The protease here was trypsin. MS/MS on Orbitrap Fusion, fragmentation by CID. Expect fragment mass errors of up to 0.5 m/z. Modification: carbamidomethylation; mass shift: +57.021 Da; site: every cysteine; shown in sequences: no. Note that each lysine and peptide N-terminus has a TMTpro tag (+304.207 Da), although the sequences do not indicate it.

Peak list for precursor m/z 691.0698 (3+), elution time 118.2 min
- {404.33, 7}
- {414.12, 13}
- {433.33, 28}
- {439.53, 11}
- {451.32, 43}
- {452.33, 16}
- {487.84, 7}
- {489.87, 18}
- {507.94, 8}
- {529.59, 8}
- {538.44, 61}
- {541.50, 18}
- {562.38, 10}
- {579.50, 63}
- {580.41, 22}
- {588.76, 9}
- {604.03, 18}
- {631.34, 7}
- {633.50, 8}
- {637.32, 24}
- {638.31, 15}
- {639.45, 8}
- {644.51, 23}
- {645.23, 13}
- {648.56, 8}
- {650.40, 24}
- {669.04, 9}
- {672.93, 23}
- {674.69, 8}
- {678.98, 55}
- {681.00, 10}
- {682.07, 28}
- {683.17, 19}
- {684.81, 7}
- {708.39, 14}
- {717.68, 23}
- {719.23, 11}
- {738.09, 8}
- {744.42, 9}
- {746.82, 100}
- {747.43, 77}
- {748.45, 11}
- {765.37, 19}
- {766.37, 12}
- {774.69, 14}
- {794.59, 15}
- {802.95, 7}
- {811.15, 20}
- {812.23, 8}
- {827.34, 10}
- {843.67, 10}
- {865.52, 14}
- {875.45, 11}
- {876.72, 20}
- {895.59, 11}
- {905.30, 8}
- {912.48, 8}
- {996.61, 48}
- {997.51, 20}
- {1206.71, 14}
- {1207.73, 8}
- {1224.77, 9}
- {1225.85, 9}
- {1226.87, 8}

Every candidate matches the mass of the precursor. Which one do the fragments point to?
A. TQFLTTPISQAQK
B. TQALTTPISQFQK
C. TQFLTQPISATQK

The answer is A. Count the b and y ions that match: 14 for A, 2 for B and 7 for C.

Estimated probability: 0.99
Ion assignments: y1-H2O or y5 2+ = 433.33; y1 = 451.32; y1 iso1 = 452.33; y6 2+ or b6-H2O 2+ = 489.87; y7 2+ = 538.44; y2-NH3 = 562.38; y2 = 579.50; y2 iso1 = 580.41; y8 2+ = 588.76; b8 2+ = 604.03; y3-NH3 = 633.50; y3 = 650.40; b11-H2O 2+ = 738.09; b11 2+ = 746.82; b4 = 794.59; b12 2+ = 811.15; y5 = 865.52; b5 = 895.59; b6 = 996.61; b6 iso1 = 997.51; b8 = 1206.71; b8 iso1 = 1207.73